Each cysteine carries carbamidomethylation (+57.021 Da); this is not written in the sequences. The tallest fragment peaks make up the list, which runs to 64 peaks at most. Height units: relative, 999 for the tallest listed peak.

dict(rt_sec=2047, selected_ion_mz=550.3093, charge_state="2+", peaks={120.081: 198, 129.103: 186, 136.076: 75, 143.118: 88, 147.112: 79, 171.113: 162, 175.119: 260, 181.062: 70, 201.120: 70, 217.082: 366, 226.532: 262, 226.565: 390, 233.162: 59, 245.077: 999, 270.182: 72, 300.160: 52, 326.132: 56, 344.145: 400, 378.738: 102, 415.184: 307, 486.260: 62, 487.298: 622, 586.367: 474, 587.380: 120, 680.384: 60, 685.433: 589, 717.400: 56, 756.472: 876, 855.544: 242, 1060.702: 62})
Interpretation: DEVAVVPSKR
Conf.: confident
Also possible: none
Elemental formula: C47H82N14O16
Precursor error: +0.7 ppm
Share of listed intensity explained: 76%
Order taken from the database: D1-E2, P7-K9
Labelled peaks:
- 143.118: int. VA-CO
- 171.113: int. VA
- 175.119: y1
- 217.082: a2
- 245.077: b2
- 270.182: int. VAV
- 326.132: b3-H2O
- 344.145: b3
- 378.738: y7²⁺
- 415.184: b4
- 487.298: y4
- 586.367: y5
- 685.433: y6
- 756.472: y7
- 855.544: y8

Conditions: The specimen is from Fomitopsis pinicola. Digestion was done with trypsin. Spectra were acquired on Orbitrap Exploris 480.